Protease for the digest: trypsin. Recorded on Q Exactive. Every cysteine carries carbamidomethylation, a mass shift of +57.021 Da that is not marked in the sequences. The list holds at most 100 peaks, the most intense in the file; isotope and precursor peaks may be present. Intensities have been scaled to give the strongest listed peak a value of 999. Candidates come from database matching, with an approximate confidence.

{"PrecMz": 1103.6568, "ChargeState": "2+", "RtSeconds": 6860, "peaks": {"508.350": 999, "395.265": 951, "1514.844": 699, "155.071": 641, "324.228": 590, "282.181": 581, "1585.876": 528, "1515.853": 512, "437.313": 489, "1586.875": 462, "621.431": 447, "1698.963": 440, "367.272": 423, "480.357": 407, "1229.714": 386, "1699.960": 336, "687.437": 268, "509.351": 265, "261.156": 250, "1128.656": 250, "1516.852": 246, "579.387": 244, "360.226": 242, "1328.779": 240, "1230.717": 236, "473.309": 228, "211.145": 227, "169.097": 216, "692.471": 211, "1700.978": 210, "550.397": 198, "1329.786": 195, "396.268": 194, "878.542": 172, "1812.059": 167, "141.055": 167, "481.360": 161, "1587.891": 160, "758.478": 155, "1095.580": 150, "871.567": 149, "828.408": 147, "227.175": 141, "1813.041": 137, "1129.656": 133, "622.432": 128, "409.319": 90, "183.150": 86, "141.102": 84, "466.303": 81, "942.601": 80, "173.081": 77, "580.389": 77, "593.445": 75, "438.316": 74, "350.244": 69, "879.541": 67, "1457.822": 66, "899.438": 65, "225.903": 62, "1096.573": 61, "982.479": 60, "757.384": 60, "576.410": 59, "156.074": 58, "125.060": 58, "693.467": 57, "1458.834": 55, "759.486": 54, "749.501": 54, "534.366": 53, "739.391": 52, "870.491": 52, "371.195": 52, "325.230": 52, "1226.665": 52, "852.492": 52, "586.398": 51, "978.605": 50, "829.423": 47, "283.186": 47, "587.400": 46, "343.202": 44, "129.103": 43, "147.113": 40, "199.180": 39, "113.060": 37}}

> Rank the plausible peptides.
APLLIIAGEVTGEALATLIVNK [very strong]

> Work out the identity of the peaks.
{"508.350": "b5", "395.265": "b4", "1514.844": "y15", "324.228": "PLL internal", "282.181": "b3", "1585.876": "y16", "1515.853": "y15 M+1", "437.313": "PLLI internal", "1586.875": "y16 M+1", "621.431": "b6", "1698.963": "y17", "367.272": "a4", "480.357": "a5", "1229.714": "y12", "1699.960": "y17 M+1", "687.437": "y6", "509.351": "b5 M+1", "261.156": "y2", "1128.656": "y11", "1516.852": "y15 M+2", "360.226": "y3", "1328.779": "y13", "1230.717": "y12 M+1", "473.309": "y4", "211.145": "PL internal", "169.097": "b2", "692.471": "b7", "550.397": "PLLII internal", "1329.786": "y13 M+1", "396.268": "b4 M+1", "878.542": "b9", "1812.059": "y18", "481.360": "a5 M+1", "1587.891": "y16 M+2", "758.478": "y7", "871.567": "y8", "227.175": "LL internal", "1129.656": "y11 M+1", "622.432": "b6 M+1", "183.150": "PL-28 internal", "141.102": "a2", "942.601": "y9", "438.316": "PLLI internal M+1", "879.541": "b9 M+1", "1457.822": "y14", "1458.834": "y14 M+1", "759.486": "y7 M+1", "749.501": "b8", "371.195": "IAGE internal", "325.230": "PLL internal M+1", "586.398": "y5", "283.186": "b3 M+1", "343.202": "y3-17", "129.103": "y1-18", "147.113": "y1", "199.180": "LL-28 internal"}

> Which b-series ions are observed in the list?
b2, b3, b4, b5, b6, b7, b8 and b9.

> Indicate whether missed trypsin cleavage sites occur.
The peptide contains none.

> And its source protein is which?
RuBisCO large subunit-binding protein subunit alpha, chloroplastic (LOC101265242, A0A3Q7H376), residues 323 to 344.

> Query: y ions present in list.
y1, y2, y3, y4, y5, y6, y7, y8, y9, y11, y12, y13, y14, y15, y16, y17 and y18.